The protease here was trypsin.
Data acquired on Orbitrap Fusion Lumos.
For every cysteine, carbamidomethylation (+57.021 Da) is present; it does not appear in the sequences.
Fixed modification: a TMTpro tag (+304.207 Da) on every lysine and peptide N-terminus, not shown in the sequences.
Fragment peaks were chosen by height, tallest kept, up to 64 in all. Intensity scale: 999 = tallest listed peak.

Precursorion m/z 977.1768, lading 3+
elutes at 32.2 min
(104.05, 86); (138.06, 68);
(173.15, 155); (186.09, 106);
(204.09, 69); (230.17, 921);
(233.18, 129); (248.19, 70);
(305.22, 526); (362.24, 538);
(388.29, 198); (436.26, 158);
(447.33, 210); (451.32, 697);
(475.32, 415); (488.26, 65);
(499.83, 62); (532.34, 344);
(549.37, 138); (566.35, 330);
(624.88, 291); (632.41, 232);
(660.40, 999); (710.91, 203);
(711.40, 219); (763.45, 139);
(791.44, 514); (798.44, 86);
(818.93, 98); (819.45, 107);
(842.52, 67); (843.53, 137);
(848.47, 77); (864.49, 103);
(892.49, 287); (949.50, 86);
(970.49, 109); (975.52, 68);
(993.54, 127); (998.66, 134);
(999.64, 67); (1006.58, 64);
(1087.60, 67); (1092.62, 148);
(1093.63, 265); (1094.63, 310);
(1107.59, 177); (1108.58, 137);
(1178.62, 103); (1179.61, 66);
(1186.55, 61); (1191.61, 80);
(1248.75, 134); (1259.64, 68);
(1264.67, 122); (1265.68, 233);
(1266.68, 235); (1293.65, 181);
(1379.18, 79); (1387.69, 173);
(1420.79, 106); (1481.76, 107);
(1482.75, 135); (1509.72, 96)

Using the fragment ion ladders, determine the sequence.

The neutral mass calculated from the precursor m/z 977.1768 and charge 3+ is 2928.509 Da.

Reading from the C-terminal end, the y series starts at water plus a proton (19.018):
y1 451.32: +432.30 = K(+304.21)
y2 566.35: +115.03 = D
y3 998.66: +432.31 = K(+304.21)
y5 1248.75: +250.09 = tentatively S + Y, order unknown
y7 1420.79: +172.04 = tentatively D + G, order unknown
Delta mass, final y ion to intact peptide (MH+): 1508.73 = an unassigned stretch

b series read N-terminus first; origin at a proton (1.007):
b1 362.24: +361.23 = G with the terminal +304.21
b2 475.32: +113.08 = L/I
b3 532.34: +57.02 = G
b4 660.40: +128.06 = Q
b5 791.44: +131.04 = M
b6 892.49: +101.05 = T
b7 993.54: +101.05 = T
b8 1107.59: +114.05 = N
b9 1178.62: +71.03 = A
b10 1293.65: +115.03 = D
b12 1509.72: +216.07 = tentatively D + T, or E + S, order unknown

Sequence with mass gaps: GLGQMTTNAD{216.07}{172.04}{250.09}KDK. L = Leu or Ile.

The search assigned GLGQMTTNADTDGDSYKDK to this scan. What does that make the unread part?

Gap 216.07 -> TD (216.075)
Gap 172.04 -> GD (172.048)
Gap 250.09 -> SY (250.095)
Calculated mass 2928.496 Da; observed 2928.509 Da.

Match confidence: secure, 99%
Ions assigned:
| m/z | ion |
|---|---|
| 660.40 | b4 |
| 451.32 | y1 |
| 362.24 | b1 |
| 305.22 | cleaved tag |
| 791.44 | b5 |
| 475.32 | b2 |
| 532.34 | b3 |
| 566.35 | y2 |
| 624.88 | y5^2 |
| 892.49 | b6 |
| 632.41 | a4 |
| 711.40 | YKD internal |
| 447.33 | a2 |
| 710.91 | y7^2 |
| 1293.65 | b10 |
| 1107.59 | b8 |
| 763.45 | a5 |
| 998.66 | y3 |
| 1248.75 | y5 |
| 993.54 | b7 |
| 1420.79 | y7 |
| 186.09 | GQ internal |
| 1178.62 | b9 |
| 1509.72 | b12 |
| 798.44 | DSYK internal |
| 104.05 | M immonium |
| 499.83 | y3^2 |